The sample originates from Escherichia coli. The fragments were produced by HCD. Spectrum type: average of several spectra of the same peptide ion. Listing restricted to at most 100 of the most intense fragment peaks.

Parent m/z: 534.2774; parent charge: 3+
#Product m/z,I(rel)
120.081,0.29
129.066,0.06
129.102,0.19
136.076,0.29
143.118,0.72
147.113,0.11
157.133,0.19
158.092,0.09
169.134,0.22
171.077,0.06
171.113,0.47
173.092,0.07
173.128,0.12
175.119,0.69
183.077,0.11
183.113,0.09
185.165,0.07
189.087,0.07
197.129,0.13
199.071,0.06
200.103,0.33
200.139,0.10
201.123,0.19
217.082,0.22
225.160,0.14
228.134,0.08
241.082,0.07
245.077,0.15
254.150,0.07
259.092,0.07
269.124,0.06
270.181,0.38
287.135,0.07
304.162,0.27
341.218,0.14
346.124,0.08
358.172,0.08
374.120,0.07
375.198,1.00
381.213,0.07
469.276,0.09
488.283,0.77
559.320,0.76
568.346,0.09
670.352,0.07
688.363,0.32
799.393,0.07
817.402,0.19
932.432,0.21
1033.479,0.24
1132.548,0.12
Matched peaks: a2 at 143.118; y1-NH3 at 158.092; b2 at 171.113; int(VT-CO) at 173.128; y1 at 175.119; int(VT-H2O) at 183.113; int(TD-CO) at 189.087; int(TD-H2O) at 199.071; int(AQ) at 200.103; int(QV-CO) at 200.139; int(VT) at 201.123; int(TD) at 217.082; int(QV) at 228.134; int(EE-H2O) at 241.082; int(DE) at 245.077; int(EE) at 259.092; b3 at 270.181; y2-NH3 at 287.135; y2 at 304.162; b4 at 341.218; int(TDE) at 346.124; y3-NH3 at 358.172; int(DEE) at 374.120; y3 at 375.198; b5 at 469.276; y4 at 488.283; y5 at 559.320; b6 at 568.346; y6-H2O at 670.352; y6 at 688.363; y7-H2O at 799.393; y7 at 817.402; y8 at 932.432; y9 at 1033.479; y10 at 1132.548
Ranked matches:
* GLVAQVTDEEALAER - 99%
PTMs: none; Formula: C67H113N19O26; Theoretical neutral mass: 1599.8104 Da; Intensity explained: 80%; Protein: Tyrosine--tRNA ligase (tyrS, P0AGJ9); Organism: Escherichia coli; Residues whose order the peaks leave open: G1-L2